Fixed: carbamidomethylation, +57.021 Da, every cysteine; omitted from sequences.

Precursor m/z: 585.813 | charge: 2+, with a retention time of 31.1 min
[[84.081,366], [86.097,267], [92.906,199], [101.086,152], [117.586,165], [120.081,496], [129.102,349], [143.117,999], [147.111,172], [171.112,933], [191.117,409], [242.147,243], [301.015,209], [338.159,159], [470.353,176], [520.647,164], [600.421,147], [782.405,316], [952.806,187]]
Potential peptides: {"GIAFGGPHSISK": "90%"}
PTMs: none
Monoisotopic mass: 1169.6193 Da
Explained intensity: 68%
Bonds covered: 4 of 11
Observed mass: 1169.611 Da
Stretches of unproven order: G1-I2, G5-S11
Ion assignments:
84.08 → immonium K-17
86.10 → immonium L/I
120.08 → immonium F
129.10 → y1-18
143.12 → a2
147.11 → y1
171.11 → b2
242.15 → b3
782.41 → y8

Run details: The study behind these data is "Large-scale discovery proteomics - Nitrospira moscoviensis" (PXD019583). Sample origin: Nitrospira moscoviensis. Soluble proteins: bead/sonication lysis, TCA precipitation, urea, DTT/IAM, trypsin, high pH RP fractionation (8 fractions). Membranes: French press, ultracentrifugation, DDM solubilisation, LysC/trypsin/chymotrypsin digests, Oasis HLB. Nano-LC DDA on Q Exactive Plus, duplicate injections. Sample conditions: run type: fraction series; strain: M-1; genome: NZ_CP011801.1; material: cells; medium: NOB mineral salts medium with nitrite; setting: membrane bioreactor, steady state; extract: soluble protein fraction, high pH reversed-phase fractionated; fraction: high pH fraction 5. The digestion used trypsin.